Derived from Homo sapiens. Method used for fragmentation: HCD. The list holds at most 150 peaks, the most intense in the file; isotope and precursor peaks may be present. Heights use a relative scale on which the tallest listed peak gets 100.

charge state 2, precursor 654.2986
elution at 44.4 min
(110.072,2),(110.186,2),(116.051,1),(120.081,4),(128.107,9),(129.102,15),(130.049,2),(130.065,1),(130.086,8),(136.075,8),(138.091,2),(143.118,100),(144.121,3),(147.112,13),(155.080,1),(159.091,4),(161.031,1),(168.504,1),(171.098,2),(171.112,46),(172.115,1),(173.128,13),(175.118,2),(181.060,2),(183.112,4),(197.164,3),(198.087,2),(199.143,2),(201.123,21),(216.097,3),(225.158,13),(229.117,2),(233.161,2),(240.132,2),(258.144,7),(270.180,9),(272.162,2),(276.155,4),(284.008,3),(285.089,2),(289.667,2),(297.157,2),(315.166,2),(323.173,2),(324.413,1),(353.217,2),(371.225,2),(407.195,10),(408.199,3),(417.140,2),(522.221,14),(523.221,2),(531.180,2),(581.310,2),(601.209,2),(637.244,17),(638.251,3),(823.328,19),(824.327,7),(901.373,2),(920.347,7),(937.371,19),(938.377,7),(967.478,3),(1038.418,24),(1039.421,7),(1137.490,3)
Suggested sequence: [Carbamyl]-IITNWDDMEK
ID confidence: firm, 99%
Other candidates: none in contention
Precursor mass error: -2.8 ppm
Share of listed intensity explained: 42%
Order not shown by the fragments: I1-I2
Interpreted peaks:
  1038.418 y8+
  823.328 y6+
  937.371 y7+
  637.244 y5+
  129.102 a1+
  522.221 y4+
  147.112 y1+
  407.195 y3+
  270.180 b2+
  130.086 y1-NH3+
  1039.421 y8+ 13C
  824.327 y6+ 13C
  258.144 y2-H2O+
  920.347 y7-NH3+
  938.377 y7+ 13C
  159.091 immonium W
  276.155 y2+
  408.199 y3+ 13C
  638.251 y5+ 13C
  353.217 b3-H2O+
  371.225 b3+
  531.180 int NWDD
  523.221 y4+ 13C
  417.140 int WDD